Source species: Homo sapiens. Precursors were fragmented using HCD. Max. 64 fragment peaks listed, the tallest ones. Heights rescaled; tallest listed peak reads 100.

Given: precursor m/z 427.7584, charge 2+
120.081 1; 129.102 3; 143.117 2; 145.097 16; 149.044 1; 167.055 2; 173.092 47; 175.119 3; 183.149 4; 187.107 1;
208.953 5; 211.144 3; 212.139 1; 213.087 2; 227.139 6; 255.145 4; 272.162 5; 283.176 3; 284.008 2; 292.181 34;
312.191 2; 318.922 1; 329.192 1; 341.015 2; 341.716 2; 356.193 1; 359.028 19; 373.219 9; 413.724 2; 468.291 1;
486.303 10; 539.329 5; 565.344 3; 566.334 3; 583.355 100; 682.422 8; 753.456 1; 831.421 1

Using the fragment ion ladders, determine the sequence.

Charge 2+ and m/z 427.7584 put the neutral mass of the precursor at 853.502 Da.

In the y series, reading runs from the C-terminus and begins at water plus a proton (19.018):
y1 175.119: +156.101 = R
y3 373.219: +198.100 = a gap that fits P + T (order open)
y4 486.303: +113.084 = L/I
y6 682.422: +196.119 = a gap that fits P + V (order open)
y7 753.456: +71.034 = A
Last y -> MH+ (whole peptide): 101.05 = T

b series, reading in from the N-terminus, initial value a proton (1.007):
b2 173.092: +172.085 = a gap that fits A + T (order open)
b3 272.162: +99.070 = V

From b 272.162, y 486.303 and the neutral mass: 97.05 = P

Sequence with mass gaps: TAVPL[gap 198.100]R. Each L may be isoleucine.

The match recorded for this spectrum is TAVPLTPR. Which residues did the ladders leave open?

198.100 Da is TP, whose residues add up to 198.100.
Total: 853.502 Da calculated, 853.502 Da from the precursor.

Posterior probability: 0.99
Assignments: y(1) at 175.119; y(3) at 373.219; y(4) at 486.303; y(5)(2+) at 292.181; y(6) at 682.422; y(6)(2+) at 341.716; y(7) at 753.456; b(2) at 173.092; b(3) at 272.162; y(2)-NH3 at 255.145; y(3)-NH3 at 356.193; y(4)-H2O at 468.291; y(5)-NH3 at 566.334; y(5)-H2O(2+) at 283.176; a(2) at 145.097; internal PL-CO at 183.149; internal PL at 211.144; internal PLT at 312.191